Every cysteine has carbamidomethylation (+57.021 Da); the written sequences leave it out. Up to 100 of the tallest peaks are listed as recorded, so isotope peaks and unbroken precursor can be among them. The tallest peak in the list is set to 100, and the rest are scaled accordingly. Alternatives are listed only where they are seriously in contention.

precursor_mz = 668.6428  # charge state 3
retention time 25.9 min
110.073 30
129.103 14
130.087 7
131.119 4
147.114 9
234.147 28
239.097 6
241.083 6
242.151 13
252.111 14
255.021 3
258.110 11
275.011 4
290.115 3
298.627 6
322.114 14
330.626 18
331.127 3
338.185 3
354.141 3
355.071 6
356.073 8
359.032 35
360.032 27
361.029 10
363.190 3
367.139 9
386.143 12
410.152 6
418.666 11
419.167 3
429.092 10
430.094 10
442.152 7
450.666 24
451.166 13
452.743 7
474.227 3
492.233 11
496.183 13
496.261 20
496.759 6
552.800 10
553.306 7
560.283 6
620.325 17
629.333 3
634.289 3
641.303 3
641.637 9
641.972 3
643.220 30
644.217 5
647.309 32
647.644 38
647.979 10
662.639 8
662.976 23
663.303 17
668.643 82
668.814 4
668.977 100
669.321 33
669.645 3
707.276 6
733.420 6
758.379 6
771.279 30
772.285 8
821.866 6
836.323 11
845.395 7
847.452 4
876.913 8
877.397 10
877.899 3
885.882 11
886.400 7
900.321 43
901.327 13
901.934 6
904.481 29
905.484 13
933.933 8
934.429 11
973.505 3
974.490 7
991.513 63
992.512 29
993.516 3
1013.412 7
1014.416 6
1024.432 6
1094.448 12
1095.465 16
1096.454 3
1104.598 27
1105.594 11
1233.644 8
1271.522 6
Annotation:
- y1, 147.114
- y2, 234.147
- y3, 363.190
- y4, 492.233
- y5, 620.325
- y6, 733.420
- y7, 847.452
- y8, 904.481
- y8^2, 452.743
- y9, 991.513
- y9^2, 496.261
- y10, 1104.598
- y10^2, 552.800
- y11, 1233.644
- y15^2, 876.913
- y16^2, 933.933
- b2, 252.111
- b3, 367.139
- b4, 496.183
- b5, 643.220
- b5^2, 322.114
- b6, 771.279
- b6^2, 386.143
- b7, 900.321
- b7^2, 450.666
- b8, 1013.412
- b15^2, 885.882
- y1-H2O, 129.103
- y1-NH3, 130.087
- y4-H2O, 474.227
- y9-H2O, 973.505
- y9-NH3, 974.490
- y16-CH4SO^2, 901.934
- b6-CH4SO, 707.276
- b7-CH4SO, 836.323
- b7-NH3^2, 442.152
- parent-CH4SO^3, 647.309
- parent-H2O^3, 662.639
- parent-NH3^3, 662.976
- parent^3, 668.643
- internal-QE, 258.110
- imm. H, 110.073
- b7^2 M+1, 451.166
- y9^2 M+1, 496.759
- y10^2 M+1, 553.306
- parent-CH4SO^3 M+1, 647.644
- parent-CH4SO^3 M+2, 647.979
- parent^3 M+1, 668.977
- b6 M+1, 772.285
- b7 M+1, 901.327
- y8 M+1, 905.484
- y16^2 M+1, 934.429
- y9 M+1, 992.512
- y9 M+2, 993.516
- b8 M+1, 1014.416
- y10 M+1, 1105.594
Top hit: HNDEM(+15.99)QELSGNIKEESK [0.99]
Chemical formula: C80H130N24O34S | Theoretical neutral mass: 2002.8902 Da | Error: +8.2 ppm | Bonds covered: 16 of 16 | Observed mass: 2002.907 Da | Stretches of unproven order: none

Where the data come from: The analysed material came from Homo sapiens. Note that fragmentation was by HCD.